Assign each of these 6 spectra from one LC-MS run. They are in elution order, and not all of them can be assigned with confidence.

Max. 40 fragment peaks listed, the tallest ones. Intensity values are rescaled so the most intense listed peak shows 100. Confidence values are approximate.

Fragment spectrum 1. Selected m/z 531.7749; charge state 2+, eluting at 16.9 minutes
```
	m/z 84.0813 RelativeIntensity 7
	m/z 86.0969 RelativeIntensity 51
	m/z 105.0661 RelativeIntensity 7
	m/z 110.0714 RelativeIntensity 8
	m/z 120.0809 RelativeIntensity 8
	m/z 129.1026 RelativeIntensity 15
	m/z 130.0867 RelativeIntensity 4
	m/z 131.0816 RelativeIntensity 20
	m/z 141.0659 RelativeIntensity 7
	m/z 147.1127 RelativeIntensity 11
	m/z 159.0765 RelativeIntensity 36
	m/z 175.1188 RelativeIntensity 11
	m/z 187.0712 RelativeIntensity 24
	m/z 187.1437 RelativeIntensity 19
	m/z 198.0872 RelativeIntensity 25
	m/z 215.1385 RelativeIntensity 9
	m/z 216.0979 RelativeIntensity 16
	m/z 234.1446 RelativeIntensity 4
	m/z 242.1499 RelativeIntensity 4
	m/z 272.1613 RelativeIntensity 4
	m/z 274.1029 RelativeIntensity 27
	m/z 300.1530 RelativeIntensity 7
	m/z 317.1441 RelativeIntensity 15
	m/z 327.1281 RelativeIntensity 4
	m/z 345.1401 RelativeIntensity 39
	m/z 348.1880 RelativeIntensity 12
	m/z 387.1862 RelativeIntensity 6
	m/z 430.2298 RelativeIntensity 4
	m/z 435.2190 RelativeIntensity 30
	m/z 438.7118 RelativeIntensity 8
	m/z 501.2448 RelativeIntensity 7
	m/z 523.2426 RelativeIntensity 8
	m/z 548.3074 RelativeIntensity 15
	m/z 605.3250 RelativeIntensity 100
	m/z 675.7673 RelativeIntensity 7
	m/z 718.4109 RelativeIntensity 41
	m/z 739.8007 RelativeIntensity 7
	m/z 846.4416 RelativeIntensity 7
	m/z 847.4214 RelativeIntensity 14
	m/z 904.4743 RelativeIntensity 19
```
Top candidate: TNTLPSNTSK
P(correct): 45%
Other contenders: TLGYTVHDR with an M+1 precursor (10%)
The evidence is split between these peptides.
Labelled peaks under the best match: 84.0813 -> immonium K-NH3, 86.0969 -> immonium L/I, 129.1026 -> y1-H2O, 130.0867 -> y1-NH3, 147.1127 -> y1, 198.0872 -> b2-H2O, 216.0979 -> b2, 234.1446 -> y2, 317.1441 -> b3, 430.2298 -> b4

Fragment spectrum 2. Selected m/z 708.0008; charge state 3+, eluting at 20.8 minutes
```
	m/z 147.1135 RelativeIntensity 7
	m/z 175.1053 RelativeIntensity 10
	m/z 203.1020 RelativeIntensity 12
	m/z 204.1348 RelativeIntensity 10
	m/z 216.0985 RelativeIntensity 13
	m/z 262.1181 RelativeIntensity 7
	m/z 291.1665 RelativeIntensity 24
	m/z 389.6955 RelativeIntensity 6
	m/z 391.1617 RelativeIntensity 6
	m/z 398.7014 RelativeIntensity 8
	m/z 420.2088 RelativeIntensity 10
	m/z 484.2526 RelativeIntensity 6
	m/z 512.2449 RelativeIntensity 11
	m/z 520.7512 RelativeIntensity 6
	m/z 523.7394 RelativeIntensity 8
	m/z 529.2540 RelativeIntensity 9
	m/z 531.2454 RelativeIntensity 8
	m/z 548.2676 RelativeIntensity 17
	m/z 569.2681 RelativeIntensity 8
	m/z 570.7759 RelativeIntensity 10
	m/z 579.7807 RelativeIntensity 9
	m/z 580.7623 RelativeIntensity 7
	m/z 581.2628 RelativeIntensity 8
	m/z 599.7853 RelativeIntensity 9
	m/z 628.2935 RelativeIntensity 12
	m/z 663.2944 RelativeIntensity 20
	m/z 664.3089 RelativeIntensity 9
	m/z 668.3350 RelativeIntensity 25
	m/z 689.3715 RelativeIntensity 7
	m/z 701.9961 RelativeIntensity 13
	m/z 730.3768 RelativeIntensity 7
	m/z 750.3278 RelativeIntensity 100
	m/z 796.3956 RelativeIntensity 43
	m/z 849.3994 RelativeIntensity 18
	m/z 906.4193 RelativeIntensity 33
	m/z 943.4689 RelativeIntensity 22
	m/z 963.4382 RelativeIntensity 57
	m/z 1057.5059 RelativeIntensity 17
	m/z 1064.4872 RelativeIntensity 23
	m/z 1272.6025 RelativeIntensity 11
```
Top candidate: TTTAHGVQFNTGGVSDQESGK with an M+1 precursor
P(correct): 99%
Formula: C87H137N27O35
Intensity explained: 93%
Protein's organism: Psylliodes chrysocephalus
Labelled peaks: 147.1135 -> y1, 175.1053 -> a2, 203.1020 -> b2, 204.1348 -> y2, 216.0985 -> NT internal, 262.1181 -> FN internal, 291.1665 -> y3, 389.6955 -> b8-H2O++, 398.7014 -> b8++, 420.2088 -> y4, 484.2526 -> a5, 512.2449 -> b5, 523.7394 -> y11-H2O++, 529.2540 -> b10++, 531.2454 -> y5-NH3, 548.2676 -> y5, 569.2681 -> b6, 570.7759 -> b11-H2O++, 579.7807 -> b11++, 580.7623 -> y12-H2O++, 581.2628 -> y12-H2O++ isotope, 628.2935 -> b13-NH3++, 663.2944 -> y6, 668.3350 -> b7, 701.9961 -> parent-NH3+++, 750.3278 -> y7, 796.3956 -> b8, 849.3994 -> y8, 906.4193 -> y9, 943.4689 -> b9, 963.4382 -> y10, 1057.5059 -> b10, 1064.4872 -> y11, 1272.6025 -> b13

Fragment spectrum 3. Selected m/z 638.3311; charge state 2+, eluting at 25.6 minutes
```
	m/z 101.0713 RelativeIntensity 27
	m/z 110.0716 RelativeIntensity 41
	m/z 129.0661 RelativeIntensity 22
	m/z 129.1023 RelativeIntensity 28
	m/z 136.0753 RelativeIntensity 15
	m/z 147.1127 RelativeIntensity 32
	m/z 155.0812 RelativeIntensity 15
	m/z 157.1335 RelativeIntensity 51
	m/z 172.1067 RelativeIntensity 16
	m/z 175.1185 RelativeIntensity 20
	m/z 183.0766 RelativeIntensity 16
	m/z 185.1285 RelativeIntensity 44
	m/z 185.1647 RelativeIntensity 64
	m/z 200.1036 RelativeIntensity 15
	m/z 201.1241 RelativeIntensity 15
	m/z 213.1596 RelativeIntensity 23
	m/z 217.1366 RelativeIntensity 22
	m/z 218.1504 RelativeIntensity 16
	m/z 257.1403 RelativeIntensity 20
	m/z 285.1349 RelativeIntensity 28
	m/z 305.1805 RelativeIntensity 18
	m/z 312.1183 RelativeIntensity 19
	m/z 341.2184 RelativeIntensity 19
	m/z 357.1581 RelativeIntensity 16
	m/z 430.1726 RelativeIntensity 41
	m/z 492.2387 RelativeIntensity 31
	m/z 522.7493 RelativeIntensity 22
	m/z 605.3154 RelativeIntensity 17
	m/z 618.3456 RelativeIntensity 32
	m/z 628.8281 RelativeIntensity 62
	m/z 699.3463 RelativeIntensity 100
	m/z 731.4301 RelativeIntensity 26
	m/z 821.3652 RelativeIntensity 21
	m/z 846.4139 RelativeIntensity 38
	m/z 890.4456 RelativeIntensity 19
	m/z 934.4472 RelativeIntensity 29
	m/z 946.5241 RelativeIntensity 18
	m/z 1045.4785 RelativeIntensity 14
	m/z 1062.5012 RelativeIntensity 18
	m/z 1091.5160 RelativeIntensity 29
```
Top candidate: QAESQLAELSAK with an M+1 precursor
P(correct): 90%
Formula: C53H91N15O21
Intensity explained: 30%
Protein's organism: Psylliodes chrysocephalus
Labelled peaks: 101.0713 -> a1, 129.1023 -> y1-H2O, 147.1127 -> y1, 172.1067 -> a2, 183.0766 -> b2-NH3, 200.1036 -> b2, 201.1241 -> y2-NH3, 218.1504 -> y2, 305.1805 -> y3, 312.1183 -> b3-NH3, 618.3456 -> y6, 628.8281 -> parent-H2O++, 731.4301 -> y7, 946.5241 -> y9

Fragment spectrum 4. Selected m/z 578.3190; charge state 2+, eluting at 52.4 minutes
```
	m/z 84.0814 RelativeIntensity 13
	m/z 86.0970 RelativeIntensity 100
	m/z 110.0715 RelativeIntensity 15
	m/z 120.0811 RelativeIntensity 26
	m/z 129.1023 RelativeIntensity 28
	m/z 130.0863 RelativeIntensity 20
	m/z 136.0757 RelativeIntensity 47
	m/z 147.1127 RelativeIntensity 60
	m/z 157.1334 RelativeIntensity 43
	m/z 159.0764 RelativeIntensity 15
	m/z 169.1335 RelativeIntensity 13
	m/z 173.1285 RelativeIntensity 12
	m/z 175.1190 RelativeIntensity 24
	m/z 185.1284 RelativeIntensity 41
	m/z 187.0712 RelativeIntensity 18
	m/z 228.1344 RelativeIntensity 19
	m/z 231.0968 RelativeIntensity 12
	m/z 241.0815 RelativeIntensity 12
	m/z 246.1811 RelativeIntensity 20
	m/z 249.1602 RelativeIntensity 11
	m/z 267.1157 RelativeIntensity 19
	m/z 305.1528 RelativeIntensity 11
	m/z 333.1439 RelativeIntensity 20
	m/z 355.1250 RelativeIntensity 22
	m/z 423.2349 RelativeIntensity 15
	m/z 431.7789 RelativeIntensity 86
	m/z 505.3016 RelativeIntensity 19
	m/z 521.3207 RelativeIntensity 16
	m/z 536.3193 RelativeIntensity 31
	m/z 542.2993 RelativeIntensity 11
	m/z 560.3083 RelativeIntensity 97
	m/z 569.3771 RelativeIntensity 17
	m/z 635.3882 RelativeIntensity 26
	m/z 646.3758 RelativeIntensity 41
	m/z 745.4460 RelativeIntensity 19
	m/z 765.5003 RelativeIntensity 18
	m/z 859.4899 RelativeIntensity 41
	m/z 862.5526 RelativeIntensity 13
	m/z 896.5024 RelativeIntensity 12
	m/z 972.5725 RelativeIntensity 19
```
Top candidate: KENFVLTFR with an M+2 precursor
P(correct): 75%
Labelled peaks: 84.0814 -> immonium K-NH3, 86.0970 -> immonium L/I, 120.0811 -> immonium F, 175.1190 -> y1, 423.2349 -> y3, 536.3193 -> y4, 635.3882 -> y5, 896.5024 -> y7

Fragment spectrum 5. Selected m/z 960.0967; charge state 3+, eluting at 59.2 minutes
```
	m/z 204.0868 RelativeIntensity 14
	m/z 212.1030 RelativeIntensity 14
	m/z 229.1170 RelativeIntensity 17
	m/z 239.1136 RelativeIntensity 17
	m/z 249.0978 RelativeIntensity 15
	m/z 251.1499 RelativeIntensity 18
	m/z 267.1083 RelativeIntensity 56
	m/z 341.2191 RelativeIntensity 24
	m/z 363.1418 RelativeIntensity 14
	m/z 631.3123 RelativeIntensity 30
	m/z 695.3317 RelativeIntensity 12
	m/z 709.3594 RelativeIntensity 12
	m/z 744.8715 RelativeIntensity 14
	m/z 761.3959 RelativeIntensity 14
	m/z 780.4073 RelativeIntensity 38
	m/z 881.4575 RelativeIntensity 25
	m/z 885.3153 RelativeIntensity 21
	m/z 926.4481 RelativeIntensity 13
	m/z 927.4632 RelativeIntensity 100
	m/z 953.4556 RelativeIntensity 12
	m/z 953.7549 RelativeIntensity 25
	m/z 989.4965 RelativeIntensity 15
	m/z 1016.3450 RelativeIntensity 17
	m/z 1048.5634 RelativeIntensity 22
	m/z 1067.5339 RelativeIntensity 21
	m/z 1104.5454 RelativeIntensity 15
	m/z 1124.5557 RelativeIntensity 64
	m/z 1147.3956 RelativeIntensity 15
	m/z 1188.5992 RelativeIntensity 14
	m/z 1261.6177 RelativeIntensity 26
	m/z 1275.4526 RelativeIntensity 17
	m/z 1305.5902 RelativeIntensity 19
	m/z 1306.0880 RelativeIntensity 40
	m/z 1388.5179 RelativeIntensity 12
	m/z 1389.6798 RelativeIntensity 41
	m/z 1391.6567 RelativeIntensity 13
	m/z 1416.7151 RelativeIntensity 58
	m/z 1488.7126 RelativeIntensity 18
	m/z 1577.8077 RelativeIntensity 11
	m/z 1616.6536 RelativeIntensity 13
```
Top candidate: HENC[+57.0215]QTDMMQLVGAHGWTPTMYIR with an M+2 precursor
P(correct): 99%
Formula: C122H186N36O37S4
Intensity explained: 59%
Protein's organism: Psylliodes chrysocephalus
Labelled peaks: 239.1136 -> a2, 249.0978 -> b2-H2O, 267.1083 -> b2, 341.2191 -> QLV internal, 363.1418 -> b3-H2O, 631.3123 -> y10++, 695.3317 -> y12++, 744.8715 -> y13++, 780.4073 -> y6, 881.4575 -> y7, 885.3153 -> b7, 953.7549 -> parent-NH3+++, 1016.3450 -> b8, 1067.5339 -> y8, 1124.5557 -> y9, 1147.3956 -> b9, 1261.6177 -> y10, 1275.4526 -> b10, 1305.5902 -> y22++, 1306.0880 -> y22++ isotope, 1388.5179 -> b11, 1389.6798 -> y12

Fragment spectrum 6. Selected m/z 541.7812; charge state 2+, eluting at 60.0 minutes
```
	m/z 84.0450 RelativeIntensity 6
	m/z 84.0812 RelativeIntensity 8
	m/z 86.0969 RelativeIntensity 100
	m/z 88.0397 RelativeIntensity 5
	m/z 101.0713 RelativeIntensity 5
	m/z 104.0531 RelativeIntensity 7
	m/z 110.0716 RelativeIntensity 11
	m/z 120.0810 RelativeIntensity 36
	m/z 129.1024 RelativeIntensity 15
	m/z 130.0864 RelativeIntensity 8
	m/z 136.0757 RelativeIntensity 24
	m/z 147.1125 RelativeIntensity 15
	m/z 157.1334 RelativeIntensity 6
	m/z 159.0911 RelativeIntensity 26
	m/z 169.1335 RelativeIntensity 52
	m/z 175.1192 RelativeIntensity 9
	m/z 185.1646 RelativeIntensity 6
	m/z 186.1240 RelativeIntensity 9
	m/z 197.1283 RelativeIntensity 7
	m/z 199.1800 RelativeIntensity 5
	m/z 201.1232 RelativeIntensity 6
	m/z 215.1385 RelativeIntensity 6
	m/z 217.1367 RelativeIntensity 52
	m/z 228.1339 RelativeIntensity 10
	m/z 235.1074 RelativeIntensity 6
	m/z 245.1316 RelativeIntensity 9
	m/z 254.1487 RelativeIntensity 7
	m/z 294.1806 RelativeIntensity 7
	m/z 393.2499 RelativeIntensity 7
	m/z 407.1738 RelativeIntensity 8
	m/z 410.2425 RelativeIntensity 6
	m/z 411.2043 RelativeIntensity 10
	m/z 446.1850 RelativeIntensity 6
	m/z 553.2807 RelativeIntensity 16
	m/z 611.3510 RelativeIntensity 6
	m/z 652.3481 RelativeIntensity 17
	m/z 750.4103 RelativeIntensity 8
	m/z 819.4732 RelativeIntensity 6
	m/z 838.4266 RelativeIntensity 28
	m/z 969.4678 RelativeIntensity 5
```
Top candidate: LMWVC[+57.0215]FVK
P(correct): 99%
Formula: C52H79N11O10S2
Mass error: +2.4 ppm
Intensity explained: 64%
Protein's organism: Psylliodes chrysocephalus
Labelled peaks: 84.0812 -> immonium K-NH3, 86.0969 -> immonium L/I, 104.0531 -> immonium M, 120.0810 -> immonium F, 129.1024 -> y1-H2O, 130.0864 -> y1-NH3, 147.1125 -> y1, 159.0911 -> immonium W, 217.1367 -> a2, 245.1316 -> b2, 393.2499 -> y3, 407.1738 -> VC[+57.0215]F internal, 411.2043 -> y6-NH3++, 446.1850 -> WVC[+57.0215] internal, 553.2807 -> y4, 652.3481 -> y5, 838.4266 -> y6, 969.4678 -> y7

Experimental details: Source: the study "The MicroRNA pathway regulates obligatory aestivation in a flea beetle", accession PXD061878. The sample analysed here came from Psylliodes chrysocephalus. Experimental condition: material: whole body, adult females (pool of 4). Peptides were produced with trypsin as the protease. MS instrument: Q Exactive | fragmentation: HCD.